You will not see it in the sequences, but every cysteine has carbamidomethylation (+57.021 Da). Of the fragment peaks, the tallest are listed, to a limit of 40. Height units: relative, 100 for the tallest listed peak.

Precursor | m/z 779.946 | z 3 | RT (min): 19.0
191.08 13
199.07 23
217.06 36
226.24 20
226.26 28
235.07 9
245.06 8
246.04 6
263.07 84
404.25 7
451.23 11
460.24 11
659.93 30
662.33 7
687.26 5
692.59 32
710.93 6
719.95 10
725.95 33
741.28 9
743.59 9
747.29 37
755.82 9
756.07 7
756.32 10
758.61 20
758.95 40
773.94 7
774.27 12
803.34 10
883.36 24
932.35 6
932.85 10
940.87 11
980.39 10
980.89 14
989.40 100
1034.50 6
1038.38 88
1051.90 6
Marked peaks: b2-64 = 199.07, a2 = 235.07, b2-18 = 245.06, b2 = 263.07, y3 = 404.25, y7-18^2 = 451.23, y7^2 = 460.24, y5 = 662.33, y16^3 = 692.59, parent-98^3 = 747.29, parent-64^3 = 758.61, parent-64^3 M+1 = 758.95, parent-18^3 = 773.94, parent-17^3 = 774.27, y13-98^2 = 803.34, y14-98^2 = 883.36, y14^2 = 932.35, y14^2 M+1 = 932.85, y15-98^2 = 940.87, y16-98^2 = 989.40, y8 = 1034.50, y16^2 = 1038.38
Leading candidate: M(ox)DPDCES(ph)EDEDEKEEKEK
Confidence: probable
Modified residues: oxidation on M1 and phosphorylation on S7
Share of listed intensity explained: 68%
Cleavages seen: 6 of 17
Observed mass: 2336.816 Da

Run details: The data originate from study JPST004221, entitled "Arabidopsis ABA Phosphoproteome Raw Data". This sample is of Arabidopsis thaliana origin. Recorded for this sample: strain: Col-0; genotype: wild type; material: root; treatment: abscisic acid (ABA); dose: 50 µM; time: 0 min; extract: phosphopeptide enrichment (HAMMOC). Protease: trypsin. These are HCD spectra acquired on Q Exactive.